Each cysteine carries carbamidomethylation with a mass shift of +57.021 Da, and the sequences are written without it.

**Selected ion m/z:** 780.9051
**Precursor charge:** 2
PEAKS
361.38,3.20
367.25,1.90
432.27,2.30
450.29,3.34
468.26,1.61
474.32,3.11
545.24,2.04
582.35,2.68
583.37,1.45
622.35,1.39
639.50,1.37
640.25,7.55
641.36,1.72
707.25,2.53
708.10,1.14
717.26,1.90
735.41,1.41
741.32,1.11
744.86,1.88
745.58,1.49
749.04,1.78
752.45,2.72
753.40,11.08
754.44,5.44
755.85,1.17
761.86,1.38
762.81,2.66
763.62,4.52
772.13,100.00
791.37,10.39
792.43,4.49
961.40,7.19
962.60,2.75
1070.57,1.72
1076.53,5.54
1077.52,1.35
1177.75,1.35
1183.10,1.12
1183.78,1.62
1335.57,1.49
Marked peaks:
361.38,y3 +SVR
474.32,y4 +L
791.37,y7 +PGY
961.40,y9 +GL
1076.53,y10 +N(+0.98)
582.35,b6-H2O
640.25,b7-NH3
752.45,b8-H2O
753.40,b8-NH3
772.13,precursor-H2O^2
641.36,b7-NH3 isotope
754.44,b8-NH3 isotope
792.43,y7 isotope
1077.52,y10 isotope
Rank 1: QPGTTN(+0.98)GLPGYLSVR [firm, 98%]
Formula: C68H109N19O23 | Share of listed intensity explained: 77% | Protein: Uncharacterized protein (M408DRAFT_202700, A0A0C3B333) | Taxon: Serendipita vermifera

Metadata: Material from Serendipita vermifera MAFF 305830 was analysed. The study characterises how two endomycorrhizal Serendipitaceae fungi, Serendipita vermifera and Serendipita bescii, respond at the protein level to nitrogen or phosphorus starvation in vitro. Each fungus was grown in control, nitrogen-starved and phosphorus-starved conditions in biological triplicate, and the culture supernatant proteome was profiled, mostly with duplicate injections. Sample details: method: 2D LC-MS/MS, LTQ Orbitrap. For digestion, trypsin was used. MS2 resolution: low (0.5 m/z tolerance).